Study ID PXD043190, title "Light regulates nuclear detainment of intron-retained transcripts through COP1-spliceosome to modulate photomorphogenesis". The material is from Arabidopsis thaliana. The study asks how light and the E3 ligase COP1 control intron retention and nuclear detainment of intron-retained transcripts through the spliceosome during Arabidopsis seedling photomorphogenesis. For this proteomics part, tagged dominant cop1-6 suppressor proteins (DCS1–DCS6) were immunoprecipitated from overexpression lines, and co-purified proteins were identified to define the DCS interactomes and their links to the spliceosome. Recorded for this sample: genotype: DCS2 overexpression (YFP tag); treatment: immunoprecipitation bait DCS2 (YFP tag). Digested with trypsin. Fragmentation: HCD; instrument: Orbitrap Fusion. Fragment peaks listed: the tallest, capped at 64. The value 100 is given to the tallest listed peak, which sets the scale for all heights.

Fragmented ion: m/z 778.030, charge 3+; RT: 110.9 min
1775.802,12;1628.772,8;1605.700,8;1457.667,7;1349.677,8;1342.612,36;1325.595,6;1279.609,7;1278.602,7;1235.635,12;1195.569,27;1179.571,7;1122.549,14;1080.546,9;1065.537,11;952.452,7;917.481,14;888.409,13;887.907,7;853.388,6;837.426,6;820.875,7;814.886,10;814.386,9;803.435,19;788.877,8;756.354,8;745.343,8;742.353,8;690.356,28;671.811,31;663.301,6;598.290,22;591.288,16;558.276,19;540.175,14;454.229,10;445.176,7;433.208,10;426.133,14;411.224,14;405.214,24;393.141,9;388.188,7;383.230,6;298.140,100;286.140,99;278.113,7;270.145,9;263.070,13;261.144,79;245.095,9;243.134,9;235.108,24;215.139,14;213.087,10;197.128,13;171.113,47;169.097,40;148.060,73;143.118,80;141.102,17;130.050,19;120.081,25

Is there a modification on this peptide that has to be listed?
Yes. Modification(s): oxidation on M15.

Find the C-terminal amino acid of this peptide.
Residue: glutamate (E).

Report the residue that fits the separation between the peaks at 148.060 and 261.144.
Taking the difference yields 113.084, in agreement with leucine or isoleucine (L/I), residue mass 113.084.

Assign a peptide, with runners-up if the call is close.
GLDFPDIQHVINYDM(+15.99)PAEIE
Posterior probability: 0.99

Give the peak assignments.
immonium F	120.081
y1-H2O	130.050
int(PA-CO)	141.102
a2	143.118
y1	148.060
int(PA)	169.097
b2	171.113
int(PD)	213.087
y2-H2O	243.134
int(M(+15.99)P)	245.095
y2	261.144
int(DM(+15.99))	263.070
int(NY)	278.113
b3	286.140
int(PAE)	298.140
int(NYD)	393.141
a4	405.214
int(PAEI)	411.224
int(YDM(+15.99))	426.133
b4	433.208
int(M(+15.99)PAE)	445.176
int(PDIQ)	454.229
int(NYDM(+15.99))	540.175
y5	558.276
int(PDIQH)	591.288
int(PDIQHV)	690.356
b14++	814.386
b14++ iso1	814.886
b15++	887.907
b15++ iso1	888.409
b10	1122.549
b11	1235.635
b12	1349.677

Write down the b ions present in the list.
b2, b3, b4, b10, b11, b12, b14 and b15.

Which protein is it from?
DEAD-box ATP-dependent RNA helicase 35 (RH35, Q9LU46), residues 460 to 479; number of other genes with the same peptide: 2.

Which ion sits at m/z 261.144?
What appears at m/z 261.144 is y2, namely the last 2 residues (IE), charge 1+.